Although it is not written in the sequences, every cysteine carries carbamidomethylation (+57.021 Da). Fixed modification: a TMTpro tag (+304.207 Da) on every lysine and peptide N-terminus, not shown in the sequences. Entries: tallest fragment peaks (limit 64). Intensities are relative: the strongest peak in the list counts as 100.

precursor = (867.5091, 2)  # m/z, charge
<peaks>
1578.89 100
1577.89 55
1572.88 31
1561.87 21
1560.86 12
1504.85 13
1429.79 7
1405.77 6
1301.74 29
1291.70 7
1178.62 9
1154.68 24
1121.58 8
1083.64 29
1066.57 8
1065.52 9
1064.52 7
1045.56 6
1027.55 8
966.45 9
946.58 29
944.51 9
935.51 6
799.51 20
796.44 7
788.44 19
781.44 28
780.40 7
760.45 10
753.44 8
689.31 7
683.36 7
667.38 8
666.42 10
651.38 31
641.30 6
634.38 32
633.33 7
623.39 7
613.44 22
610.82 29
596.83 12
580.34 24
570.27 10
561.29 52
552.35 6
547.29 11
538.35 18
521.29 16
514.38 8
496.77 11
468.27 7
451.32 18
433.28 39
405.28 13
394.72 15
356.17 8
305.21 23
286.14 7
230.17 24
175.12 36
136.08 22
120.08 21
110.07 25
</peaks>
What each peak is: {"y1": 175.12, "y4": 514.38, "y5": 613.44, "y7": 799.51, "y8": 946.58, "y9": 1083.64, "y10": 1154.68, "y11": 1301.74, "b1": 433.28, "b2": 580.34, "b3": 651.38, "b4": 788.44, "b5": 935.51, "b6(2+)": 496.77, "b7": 1121.58, "b7(2+)": 561.29, "b8(2+)": 610.82, "b10-NH3": 1429.79, "a1": 405.28, "a2": 552.35, "a3": 623.39, "a4": 760.45, "internal GEV": 286.14, "internal FAH": 356.17, "Imm-H": 110.07, "Imm-F": 120.08, "cleaved tag": 305.21}
Likeliest peptide: QFAHFGEVILIR (prob. 99%)
PTMs: only the fixed ones
Monoisotopic mass: 1732.9949 Da
Cleavages seen: 9 of 11
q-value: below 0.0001
From protein: Synaptojanin-1 (Synj1, Q8CHC4)

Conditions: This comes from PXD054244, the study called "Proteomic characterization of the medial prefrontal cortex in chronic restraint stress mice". The origin of the sample is Mus musculus. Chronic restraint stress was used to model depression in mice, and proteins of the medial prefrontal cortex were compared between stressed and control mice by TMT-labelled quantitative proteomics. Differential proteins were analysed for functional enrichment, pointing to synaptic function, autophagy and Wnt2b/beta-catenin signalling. Sample details: material: medial prefrontal cortex. enzyme=trypsin. Data were collected on Orbitrap Fusion Lumos.